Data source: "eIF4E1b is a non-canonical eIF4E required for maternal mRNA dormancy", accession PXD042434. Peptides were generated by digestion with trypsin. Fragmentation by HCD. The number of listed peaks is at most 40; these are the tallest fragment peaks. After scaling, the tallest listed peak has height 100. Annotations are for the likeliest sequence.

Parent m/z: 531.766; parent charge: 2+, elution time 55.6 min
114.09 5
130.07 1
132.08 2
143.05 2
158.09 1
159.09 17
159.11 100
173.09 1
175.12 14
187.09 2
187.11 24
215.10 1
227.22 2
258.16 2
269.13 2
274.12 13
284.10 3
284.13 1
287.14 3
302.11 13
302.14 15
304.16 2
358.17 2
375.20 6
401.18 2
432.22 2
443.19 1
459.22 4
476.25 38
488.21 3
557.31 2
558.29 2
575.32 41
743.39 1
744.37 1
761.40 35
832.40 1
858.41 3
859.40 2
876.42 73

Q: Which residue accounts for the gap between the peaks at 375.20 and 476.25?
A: Observed difference: 101.05. Matching residue: threonine (T). Residue mass: 101.05.

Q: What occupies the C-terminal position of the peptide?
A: Arginine [R].

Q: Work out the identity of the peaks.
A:
| m/z | ion |
|---|---|
| 175.12 | y1 |
| 304.16 | y2 |
| 375.20 | y3 |
| 476.25 | y4 |
| 575.32 | y5 |
| 761.40 | y6 |
| 876.42 | y7 |
| 187.11 | b2 |
| 302.14 | b3 |
| 488.21 | b4 |
| 158.09 | y1-NH3 |
| 287.14 | y2-NH3 |
| 358.17 | y3-NH3 |
| 459.22 | y4-NH3 |
| 557.31 | y5-H2O |
| 558.29 | y5-NH3 |
| 743.39 | y6-H2O |
| 744.37 | y6-NH3 |
| 858.41 | y7-H2O |
| 859.40 | y7-NH3 |
| 284.13 | b3-H2O |
| 159.11 | a2 |
| 173.09 | TA internal |
| 215.10 | VN[Deamidated] internal |
| 274.12 | N[Deamidated]W-CO internal |
| 302.11 | N[Deamidated]W internal |
| 401.18 | VN[Deamidated]W internal |
| 159.09 | imm. W |

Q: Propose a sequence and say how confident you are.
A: {"SVN[Deamidated]WVTAER": "99%"}

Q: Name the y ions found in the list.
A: y1, y2, y3, y4, y5, y6 and y7.